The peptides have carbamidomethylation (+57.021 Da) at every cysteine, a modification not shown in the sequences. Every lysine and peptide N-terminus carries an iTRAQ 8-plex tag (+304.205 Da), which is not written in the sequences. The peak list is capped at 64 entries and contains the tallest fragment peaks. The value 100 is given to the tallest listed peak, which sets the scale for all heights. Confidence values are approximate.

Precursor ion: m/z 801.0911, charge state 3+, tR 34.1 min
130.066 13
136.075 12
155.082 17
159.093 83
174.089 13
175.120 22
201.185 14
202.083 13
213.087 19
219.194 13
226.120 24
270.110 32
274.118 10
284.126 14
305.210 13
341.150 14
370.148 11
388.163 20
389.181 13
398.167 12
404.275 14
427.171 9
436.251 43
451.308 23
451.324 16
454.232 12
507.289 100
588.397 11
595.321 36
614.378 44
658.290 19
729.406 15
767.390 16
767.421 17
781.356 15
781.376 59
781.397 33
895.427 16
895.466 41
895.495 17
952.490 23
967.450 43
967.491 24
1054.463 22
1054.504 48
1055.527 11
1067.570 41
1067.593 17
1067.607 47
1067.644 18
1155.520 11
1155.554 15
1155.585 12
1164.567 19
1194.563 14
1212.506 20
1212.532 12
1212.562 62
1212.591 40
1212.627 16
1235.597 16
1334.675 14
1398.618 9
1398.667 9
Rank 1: MAPYQGPDAVPGALDYK
Match confidence: near certain, 99%
Modified residues: only the fixed ones; Elemental formula: C95[13C]14H169N25[15N]2O31S; Calculated mass: 2400.2609 Da; Share of listed intensity explained: 35%; Cleavages seen: 11 of 16; Protein match: Actinin alpha 4 (ACTN4, A0ABI8AA22); Organism: Felis catus; Observed mass: 2400.251 Da; Order not fixed by the main ion series: P3-Y4, P7-D8, P11-L14
Interpreted peaks: b2 507.29 | y7 1067.61 | y2 614.38 | b1 436.25 | b5 895.47 | internal GPD 270.11 | internal PGA 226.12 | b6 952.49 | b8 1164.57 | b4 767.42 | y1 451.32 | b9 1235.60 | y3 729.41 | b10 1334.68 | internal PDA 284.13 | tag ion 305.21 | internal PYQ 389.18 | internal PGALD 454.23 | internal QGPD 398.17 | imm(Y) 136.08

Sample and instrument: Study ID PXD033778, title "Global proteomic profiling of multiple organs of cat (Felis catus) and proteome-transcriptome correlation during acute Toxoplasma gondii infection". The sample was taken from Felis catus. The sample: time: 7 days post-infection. Protease: trypsin. The mass spectrometer used for acquisition was TripleTOF 5600.